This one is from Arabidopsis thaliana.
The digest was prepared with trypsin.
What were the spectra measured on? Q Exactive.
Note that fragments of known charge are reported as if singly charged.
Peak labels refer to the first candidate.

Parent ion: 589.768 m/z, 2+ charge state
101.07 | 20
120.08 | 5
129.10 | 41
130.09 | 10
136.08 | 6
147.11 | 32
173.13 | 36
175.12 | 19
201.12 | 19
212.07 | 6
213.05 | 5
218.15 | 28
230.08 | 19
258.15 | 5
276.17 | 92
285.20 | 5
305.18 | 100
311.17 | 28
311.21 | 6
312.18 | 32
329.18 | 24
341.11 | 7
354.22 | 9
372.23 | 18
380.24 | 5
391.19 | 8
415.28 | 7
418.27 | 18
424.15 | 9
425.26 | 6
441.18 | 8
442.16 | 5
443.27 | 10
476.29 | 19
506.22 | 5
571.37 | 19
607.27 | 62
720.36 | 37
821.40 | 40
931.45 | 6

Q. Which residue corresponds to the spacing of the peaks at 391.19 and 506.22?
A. Spacing 115.03 -> aspartate (D), residue mass 115.03.

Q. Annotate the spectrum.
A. [(175.12, "y1 +R"), (276.17, "y2 +T"), (391.19, "y3 +D"), (506.22, "y4 +D"), (607.27, "y5 +T"), (720.36, "y6 +I"), (821.40, "y7 +T"), (230.08, "b2 +DN"), (931.45, "y8-H2O"), (212.07, "b2-H2O"), (213.05, "b2-NH3"), (341.11, "b3-NH3"), (441.18, "b4-H2O"), (442.16, "b4-NH3"), (101.07, "imm. Q")]

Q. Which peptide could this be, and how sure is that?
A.
1) DNQTITDDTR - 0.99

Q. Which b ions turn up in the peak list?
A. b2.

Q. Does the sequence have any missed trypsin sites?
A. Zero missed sites.

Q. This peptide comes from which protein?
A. Phosphoglycerate kinase 1, chloroplastic (PGK1, Q9LD57), residues 107 to 116.